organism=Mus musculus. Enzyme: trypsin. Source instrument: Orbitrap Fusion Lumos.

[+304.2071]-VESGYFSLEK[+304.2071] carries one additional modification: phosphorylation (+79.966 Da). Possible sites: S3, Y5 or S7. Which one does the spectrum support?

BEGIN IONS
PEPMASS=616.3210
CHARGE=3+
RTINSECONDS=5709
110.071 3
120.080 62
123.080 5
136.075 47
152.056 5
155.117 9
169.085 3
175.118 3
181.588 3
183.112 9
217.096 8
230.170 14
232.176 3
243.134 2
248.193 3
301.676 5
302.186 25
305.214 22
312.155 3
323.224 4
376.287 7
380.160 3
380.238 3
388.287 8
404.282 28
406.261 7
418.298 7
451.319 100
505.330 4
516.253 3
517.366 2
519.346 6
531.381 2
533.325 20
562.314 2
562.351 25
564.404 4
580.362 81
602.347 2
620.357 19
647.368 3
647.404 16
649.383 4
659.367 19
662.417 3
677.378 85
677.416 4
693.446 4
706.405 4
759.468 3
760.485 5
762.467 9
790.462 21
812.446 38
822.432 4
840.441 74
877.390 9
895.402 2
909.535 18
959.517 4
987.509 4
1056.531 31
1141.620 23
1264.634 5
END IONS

So it is S7: [+304.2071]-VESGYFS[+79.9663]LEK[+304.2071]. Agreement with b5 at 840.441 and b6 at 987.509 is found for S7 but not for Y5. S7 accounts for b3 at 620.357, b4 at 677.378 and b5 at 840.441, which S3 cannot do.

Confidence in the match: 0.99
What each peak is: y1 at 451.319 | y2 at 580.362 | y3 at 693.446 | b1 at 404.282 | b2 at 533.325 | b3 at 620.357 | b4 at 677.378 | b5 at 840.441 | b6 at 987.509 | y2-18 at 562.351 | y4-98 at 762.467 | y5-98 at 909.535 | b3-18 at 602.347 | b4-18 at 659.367 | b5-18 at 822.432 | b7-98 at 1056.531 | a1 at 376.287 | a2 at 505.330 | a4 at 649.383 | a5 at 812.446 | a6 at 959.517 | internal LE at 243.134 | imm. F at 120.080 | imm. Y at 136.075 | tag ion at 305.214